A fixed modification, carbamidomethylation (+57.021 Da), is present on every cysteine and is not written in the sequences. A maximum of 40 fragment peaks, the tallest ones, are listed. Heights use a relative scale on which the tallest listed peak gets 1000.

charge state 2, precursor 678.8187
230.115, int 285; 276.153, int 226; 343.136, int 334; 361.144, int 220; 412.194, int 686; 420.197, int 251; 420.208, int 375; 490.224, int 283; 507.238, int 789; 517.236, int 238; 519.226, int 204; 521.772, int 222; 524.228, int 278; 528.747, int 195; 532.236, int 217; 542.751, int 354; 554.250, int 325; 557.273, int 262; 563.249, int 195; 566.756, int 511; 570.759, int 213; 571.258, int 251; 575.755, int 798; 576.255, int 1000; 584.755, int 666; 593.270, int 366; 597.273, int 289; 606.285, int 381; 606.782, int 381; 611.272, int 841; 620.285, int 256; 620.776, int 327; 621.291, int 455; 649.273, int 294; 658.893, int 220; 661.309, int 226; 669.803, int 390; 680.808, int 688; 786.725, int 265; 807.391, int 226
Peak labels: 276.153 [y3 +SAV], 420.208 [y5 +SG], 507.238 [y6 +S], 343.136 [b6], 584.755 [b14^2+], 620.285 [b15^2+ +A], 532.236 [b13-H2O^2+], 575.755 [b14-H2O^2+], 576.255 [b14-NH3^2+], 611.272 [b15-H2O^2+], 669.803 [precursor-H2O^2+]
ID: GGGGGGFRGFSSGSAV, 55%
Measured neutral mass: 1355.623 Da

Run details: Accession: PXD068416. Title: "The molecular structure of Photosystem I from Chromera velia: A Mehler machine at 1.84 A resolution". The analysed material came from Chromera velia. Sample details: extract: in-gel tryptic digest. Enzyme used for proteolysis: trypsin. Instrument: timsTOF SCP.